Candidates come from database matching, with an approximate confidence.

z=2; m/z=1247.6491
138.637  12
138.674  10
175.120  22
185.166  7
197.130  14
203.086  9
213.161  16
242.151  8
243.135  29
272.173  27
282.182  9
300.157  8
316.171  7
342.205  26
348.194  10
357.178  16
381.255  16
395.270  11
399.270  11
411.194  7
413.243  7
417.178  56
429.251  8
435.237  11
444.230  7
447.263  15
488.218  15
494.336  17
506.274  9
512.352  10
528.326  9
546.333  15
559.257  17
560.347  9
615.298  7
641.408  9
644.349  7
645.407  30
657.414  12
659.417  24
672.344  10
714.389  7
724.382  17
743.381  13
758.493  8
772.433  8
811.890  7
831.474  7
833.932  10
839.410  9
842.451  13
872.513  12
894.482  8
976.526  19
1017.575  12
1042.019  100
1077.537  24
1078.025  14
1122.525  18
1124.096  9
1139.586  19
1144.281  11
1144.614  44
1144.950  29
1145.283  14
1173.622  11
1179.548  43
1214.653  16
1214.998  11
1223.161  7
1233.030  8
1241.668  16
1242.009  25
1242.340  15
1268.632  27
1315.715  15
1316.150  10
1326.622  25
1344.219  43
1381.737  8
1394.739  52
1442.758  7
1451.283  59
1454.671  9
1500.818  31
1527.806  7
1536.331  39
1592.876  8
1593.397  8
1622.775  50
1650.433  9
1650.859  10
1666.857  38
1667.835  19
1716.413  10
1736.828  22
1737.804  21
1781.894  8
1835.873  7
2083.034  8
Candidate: VIVSLFVNPAQFGPGEDFAAYPR
Assignment confidence: very high
PTMs: none | Calculated mass: 2493.2692 Da | Mass error: +5.8 ppm | Matched intensity: 24% | Protein match: Pantothenate synthetase (panC, Q729A4) | Protein positions: 51-73 | Taxon: Nitratidesulfovibrio vulgaris | Residues the ladder does not order: V1-I2, V3-L5, P9-A10, P14-E16, F18-A19
Ion assignments: 1622.78 (y15); 1179.55 (y11); 272.17 (y2); 1326.62 (y12); 659.42 (b6); 1736.83 (y16); 175.12 (y1); 1122.53 (y10); 724.38 (y6); 494.34 (b5-H2O); 381.26 (b4-H2O); 213.16 (b2); 447.26 (internal VSLF); 435.24 (y3); 512.35 (b5); 348.19 (internal SLF); 641.41 (b6-H2O); 1454.67 (y13); 839.41 (y7); 506.27 (y4); 758.49 (b7); 185.17 (a2); 444.23 (internal PAQF); 1835.87 (y17); 811.89 (y15++)
Looks chimeric with: IEVAPGFDPTSIEYGFDAAQVLR (2+), giving 243.14 (b2); 342.21 (b3); 413.24 (b4); 714.39 (b7); 772.43 (y7); 976.53 (y9); 1139.59 (y10); 1268.63 (y11); 1666.86 (y15); 2083.03 (y19)

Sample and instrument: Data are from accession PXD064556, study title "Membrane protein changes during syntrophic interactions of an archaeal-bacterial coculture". Species in the dataset: Nitratidesulfovibrio vulgaris str. Hildenborough and Methanococcus maripaludis S2. Experimental condition: material: whole cells; medium: CCMA medium, anaerobic, 37 °C; time: stationary phase. The digest was prepared with trypsin. Spectra were recorded on Orbitrap Exploris 480 using HCD fragmentation.